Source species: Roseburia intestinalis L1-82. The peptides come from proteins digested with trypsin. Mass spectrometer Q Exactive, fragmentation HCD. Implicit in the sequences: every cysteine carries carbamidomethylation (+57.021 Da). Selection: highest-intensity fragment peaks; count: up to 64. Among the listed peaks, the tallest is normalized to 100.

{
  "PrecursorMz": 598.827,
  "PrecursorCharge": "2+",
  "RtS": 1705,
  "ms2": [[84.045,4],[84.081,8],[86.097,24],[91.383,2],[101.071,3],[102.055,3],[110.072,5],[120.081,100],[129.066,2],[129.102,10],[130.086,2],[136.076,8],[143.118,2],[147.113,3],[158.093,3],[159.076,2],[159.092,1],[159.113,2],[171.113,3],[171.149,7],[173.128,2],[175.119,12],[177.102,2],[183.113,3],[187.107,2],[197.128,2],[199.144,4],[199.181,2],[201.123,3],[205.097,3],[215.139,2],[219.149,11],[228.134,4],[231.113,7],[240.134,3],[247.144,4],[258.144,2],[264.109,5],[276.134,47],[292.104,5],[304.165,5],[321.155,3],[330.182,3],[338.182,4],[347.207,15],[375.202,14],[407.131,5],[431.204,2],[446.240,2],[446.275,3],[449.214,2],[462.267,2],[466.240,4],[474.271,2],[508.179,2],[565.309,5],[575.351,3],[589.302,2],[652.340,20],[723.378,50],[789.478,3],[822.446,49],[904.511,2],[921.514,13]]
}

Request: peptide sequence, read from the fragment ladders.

The uncharged mass of the precursor at m/z 598.827 (2+) is 1195.639 Da.

y ladder as read from the C-terminus, with water plus a proton (19.018) as the base:
y1 175.119: +156.101 = R
y2 338.182: +163.063 = Y
y3 466.240: +128.058 = Q
y4 565.309: +99.069 = V
y5 652.340: +87.031 = S
y6 723.378: +71.038 = A
y7 822.446: +99.068 = V
y8 921.514: +99.068 = V
Beyond the last y ion, up to the whole peptide (MH+): 275.13 = a gap that could be F + Q, or K + M(+15.99)

b ladder from the N-terminus, baseline proton = 1.007:
b ion 129.066: +128.059 = a gap that could be Q, or A + G
b ion 276.134: +147.068 = F
b ion 375.202: +99.068 = V
b ion 474.271: +99.069 = V

Reading, N- to C-terminus: (128.059 Da)FVVASVQYR (unresolved stretches are given as masses).

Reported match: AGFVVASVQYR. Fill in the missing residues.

128.059 = AG (calculated 128.059)
Its calculated mass is 1195.635 Da, and the precursor gives 1195.639.

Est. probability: 0.99
Peak annotations:
* 175.119 = y1
* 338.182 = y2
* 466.240 = y3
* 565.309 = y4
* 652.340 = y5
* 723.378 = y6
* 822.446 = y7
* 921.514 = y8
* 129.066 = b2
* 276.134 = b3
* 375.202 = b4
* 474.271 = b5
* 158.093 = y1-NH3
* 321.155 = y2-NH3
* 449.214 = y3-NH3
* 101.071 = a2
* 347.207 = a4
* 446.275 = a5
* 143.118 = internal-VA-CO
* 159.076 = internal-AS
* 159.113 = internal-SV-CO
* 171.113 = internal-VA
* 171.149 = internal-VV-CO
* 177.102 = internal-GF-CO
* 187.107 = internal-SV
* 199.144 = internal-VV
* 205.097 = internal-GF
* 219.149 = internal-FV-CO
* 228.134 = internal-VQ
* 240.134 = internal-VAS-H2O
* 247.144 = internal-FV
* 258.144 = internal-VAS
* 304.165 = internal-GFV
* 84.045 = imm. Q-NH3
* 120.081 = imm. F
* 136.076 = imm. Y